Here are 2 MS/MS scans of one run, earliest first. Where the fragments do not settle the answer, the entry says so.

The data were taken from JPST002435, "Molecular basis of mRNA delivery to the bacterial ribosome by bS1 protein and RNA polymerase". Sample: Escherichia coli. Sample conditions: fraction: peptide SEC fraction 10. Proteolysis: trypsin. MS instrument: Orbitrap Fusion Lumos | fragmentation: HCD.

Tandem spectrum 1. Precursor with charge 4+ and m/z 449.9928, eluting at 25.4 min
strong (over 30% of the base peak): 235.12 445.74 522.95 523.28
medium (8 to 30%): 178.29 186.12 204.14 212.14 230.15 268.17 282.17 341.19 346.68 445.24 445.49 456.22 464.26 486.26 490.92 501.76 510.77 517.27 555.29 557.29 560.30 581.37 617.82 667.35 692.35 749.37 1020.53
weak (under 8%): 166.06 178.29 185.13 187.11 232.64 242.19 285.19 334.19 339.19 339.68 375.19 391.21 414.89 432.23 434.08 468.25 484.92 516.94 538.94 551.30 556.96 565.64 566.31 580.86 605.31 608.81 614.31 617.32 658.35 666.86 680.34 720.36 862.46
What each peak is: {"y(2)-H2O": 186.12, "y(2)-NH3": 187.11, "y(2)": 204.14, "b(2)-H2O": 212.14, "b(2)": 230.15, "b(4)++": 232.64, "internal PH": 235.12, "b(5)++": 282.17, "internal PHV": 334.19, "b(6)++": 339.68, "y(3)": 341.19, "y(6)++": 346.68, "y(7)++": 375.19, "b(12)+++": 414.89, "p-H2O++++": 445.49, "p-H2O++++ isotope": 445.74, "y(4)": 456.22, "b(4)": 464.26, "b(9)++": 468.25, "b(14)+++": 486.26, "y(14)+++": 490.92, "y(10)-H2O++": 501.76, "y(10)++": 510.77, "y(15)+++": 523.28, "y(11)-H2O++": 551.30, "y(5)": 555.29, "y(11)++": 560.30, "internal PHVN(+0.98)VG": 605.31, "y(12)-H2O++": 608.81, "y(12)++": 617.82, "y(13)-H2O++": 658.35, "y(13)++": 667.35, "y(6)": 692.35, "y(7)": 749.37, "y(8)": 862.46, "y(10)": 1020.53}
Interpretation: TKPHVN(+0.98)VGTIGHVDHGK, 98%
Calculated monoisotopic mass: 1795.9329 Da | Explained intensity: 70% | Source protein: Elongation factor Tu (tufA, P0A6N3) | Species: Escherichia coli

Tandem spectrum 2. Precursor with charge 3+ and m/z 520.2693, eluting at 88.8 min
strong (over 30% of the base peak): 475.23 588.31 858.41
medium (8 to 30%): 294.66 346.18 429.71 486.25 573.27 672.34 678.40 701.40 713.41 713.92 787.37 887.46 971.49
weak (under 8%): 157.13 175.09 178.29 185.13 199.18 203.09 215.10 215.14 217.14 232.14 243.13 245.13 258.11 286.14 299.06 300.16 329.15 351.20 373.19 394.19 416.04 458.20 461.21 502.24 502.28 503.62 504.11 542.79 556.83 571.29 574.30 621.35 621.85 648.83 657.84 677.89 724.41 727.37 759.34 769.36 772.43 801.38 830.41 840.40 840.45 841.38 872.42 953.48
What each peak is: none
Interpretation: none found